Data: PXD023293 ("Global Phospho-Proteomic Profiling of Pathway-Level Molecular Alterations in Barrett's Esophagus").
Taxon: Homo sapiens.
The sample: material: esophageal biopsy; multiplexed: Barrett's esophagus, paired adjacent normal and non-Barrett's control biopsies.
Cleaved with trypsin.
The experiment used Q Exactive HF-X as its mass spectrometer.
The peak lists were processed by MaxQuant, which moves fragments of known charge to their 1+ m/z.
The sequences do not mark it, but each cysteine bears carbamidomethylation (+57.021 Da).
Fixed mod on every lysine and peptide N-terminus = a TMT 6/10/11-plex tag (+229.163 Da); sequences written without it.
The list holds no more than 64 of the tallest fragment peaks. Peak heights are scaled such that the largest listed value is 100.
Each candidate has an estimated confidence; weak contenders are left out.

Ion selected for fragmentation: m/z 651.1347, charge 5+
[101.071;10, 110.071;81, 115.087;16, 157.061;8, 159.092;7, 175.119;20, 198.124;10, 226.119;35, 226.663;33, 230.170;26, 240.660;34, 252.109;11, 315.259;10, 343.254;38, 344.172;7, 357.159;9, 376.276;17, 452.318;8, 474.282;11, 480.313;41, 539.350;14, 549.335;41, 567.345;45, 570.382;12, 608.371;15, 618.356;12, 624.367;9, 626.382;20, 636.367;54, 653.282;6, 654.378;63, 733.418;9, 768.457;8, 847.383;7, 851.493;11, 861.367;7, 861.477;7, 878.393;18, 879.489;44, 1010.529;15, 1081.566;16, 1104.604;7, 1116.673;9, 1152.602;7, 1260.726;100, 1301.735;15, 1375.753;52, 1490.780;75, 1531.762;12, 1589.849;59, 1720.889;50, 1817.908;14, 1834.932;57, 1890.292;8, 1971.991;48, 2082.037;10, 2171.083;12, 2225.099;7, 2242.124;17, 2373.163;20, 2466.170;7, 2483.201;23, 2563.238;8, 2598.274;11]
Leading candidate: LHSSPQMAAQHNMVDDGSGKVEIWR
Confidence in the match: 0.99
Next best: nothing close
Calculated monoisotopic mass: 3250.6381 Da
Matched intensity: 86%
Bonds covered: 18 of 24
Ions assigned: {"101.071": "immonium Q", "110.071": "immonium H", "159.092": "immonium W", "175.119": "y1", "198.124": "internal PQ-CO", "226.119": "internal PQ", "230.170": "intact tag", "240.660": "b2²⁺", "252.109": "internal HN", "315.259": "a1", "343.254": "b1", "344.172": "y2-NH3", "357.159": "internal PQM", "452.318": "a2", "474.282": "y3", "480.313": "b2", "539.350": "a3", "549.335": "b3-H2O", "567.345": "b3", "626.382": "a4", "636.367": "b4-H2O", "654.378": "b4", "733.418": "b5-H2O", "851.493": "a6", "861.477": "b6-H2O", "879.489": "b6", "1010.529": "b7", "1081.566": "b8", "1116.673": "y7", "1152.602": "b9", "1260.726": "y9", "1375.753": "y10", "1490.780": "y11", "1531.762": "b12", "1589.849": "y12", "1720.889": "y13", "1817.908": "y14-NH3", "1834.932": "y14", "1971.991": "y15", "2082.037": "y16-H2O", "2171.083": "y17", "2225.099": "y18-NH3", "2242.124": "y18", "2373.163": "y19", "2483.201": "y20-H2O", "2598.274": "y21"}